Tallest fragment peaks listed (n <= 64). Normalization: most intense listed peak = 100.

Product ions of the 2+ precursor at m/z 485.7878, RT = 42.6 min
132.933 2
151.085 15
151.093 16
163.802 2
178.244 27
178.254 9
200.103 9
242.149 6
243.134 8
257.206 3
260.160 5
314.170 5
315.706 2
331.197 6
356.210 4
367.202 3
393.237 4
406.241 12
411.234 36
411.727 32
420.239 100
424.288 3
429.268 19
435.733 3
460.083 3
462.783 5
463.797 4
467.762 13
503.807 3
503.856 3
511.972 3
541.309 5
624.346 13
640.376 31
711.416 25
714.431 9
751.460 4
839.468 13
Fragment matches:
- 260.160: y2 +QL
- 331.197: y3 +A
- 541.309: b5
- 640.376: b6 +V
- 711.416: b7 +A
- 356.210: b7 2+
- 839.468: b8 +Q
- 420.239: b8 2+
- 242.149: y2-H2O
- 243.134: y2-NH3
- 314.170: y3-NH3
- 411.234: b8-H2O 2+
- 411.727: b8-NH3 2+
- 200.103: AQ internal
Candidate sequences:
1. SPRVTVAQL - 50%
2. VRTPSVAQI - 30%
3. other - 20%
The fragments do not clearly separate these candidates.
Observed mass: 969.561 Da

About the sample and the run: Taxonomy: Homo sapiens. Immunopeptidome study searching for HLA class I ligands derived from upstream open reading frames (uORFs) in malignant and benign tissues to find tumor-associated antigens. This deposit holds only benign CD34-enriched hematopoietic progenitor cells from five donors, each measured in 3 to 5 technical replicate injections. Recorded for this sample: material: CD34-enriched hematopoietic progenitor cells from mobilized blood; clinical group: benign (no hematological malignancy); extract: HLA class I peptides (W6/32 immunoaffinity); method: nano-LC-MS/MS, Orbitrap Fusion Lumos, CID, positive. Digestion protocol: none (no protease). Ions fragmented via CID.